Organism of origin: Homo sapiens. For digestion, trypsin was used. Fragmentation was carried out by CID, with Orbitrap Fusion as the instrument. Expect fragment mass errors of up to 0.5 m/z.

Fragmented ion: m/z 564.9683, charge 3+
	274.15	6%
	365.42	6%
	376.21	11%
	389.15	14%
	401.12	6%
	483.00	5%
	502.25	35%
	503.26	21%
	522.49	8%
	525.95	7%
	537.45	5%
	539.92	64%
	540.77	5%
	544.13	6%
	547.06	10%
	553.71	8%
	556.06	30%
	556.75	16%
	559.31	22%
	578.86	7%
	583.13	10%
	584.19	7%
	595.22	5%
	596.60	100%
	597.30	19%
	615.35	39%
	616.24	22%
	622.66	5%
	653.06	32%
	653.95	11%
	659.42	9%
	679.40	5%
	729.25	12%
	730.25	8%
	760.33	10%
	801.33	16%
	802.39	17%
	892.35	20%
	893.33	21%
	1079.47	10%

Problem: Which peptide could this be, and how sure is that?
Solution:
#1 (tmt)-QQQDYWLIDVR (firm)

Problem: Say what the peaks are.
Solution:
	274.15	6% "y2+"
	365.42	6% "unassigned"
	376.21	11% "unassigned"
	389.15	14% "y3+"
	401.12	6% "y6++"
	483.00	5% "y7++"
	502.25	35% "y4+"
	503.26	21% "unassigned"
	522.49	8% "unassigned"
	525.95	7% "unassigned"
	537.45	5% "unassigned"
	539.92	64% "b6++"
	540.77	5% "unassigned"
	544.13	6% "unassigned"
	547.06	10% "unassigned"
	553.71	8% "unassigned"
	556.06	30% "unassigned"
	556.75	16% "unassigned"
	559.31	22% "unassigned"
	578.86	7% "unassigned"
	583.13	10% "unassigned"
	584.19	7% "unassigned"
	595.22	5% "y9-H2O++"
	596.60	100% "b7++"
	597.30	19% "y5-H2O+ or b3-NH3+"
	615.35	39% "y5+"
	616.24	22% "unassigned"
	622.66	5% "unassigned"
	653.06	32% "b8++"
	653.95	11% "unassigned"
	659.42	9% "y10-H2O++"
	679.40	5% "unassigned"
	729.25	12% "b4+"
	730.25	8% "unassigned"
	760.33	10% "b10++"
	801.33	16% "y6+"
	802.39	17% "unassigned"
	892.35	20% "b5+"
	893.33	21% "unassigned"
	1079.47	10% "y8+"

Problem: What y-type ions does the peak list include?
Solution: y2, y3, y4, y5, y6, y7 and y8.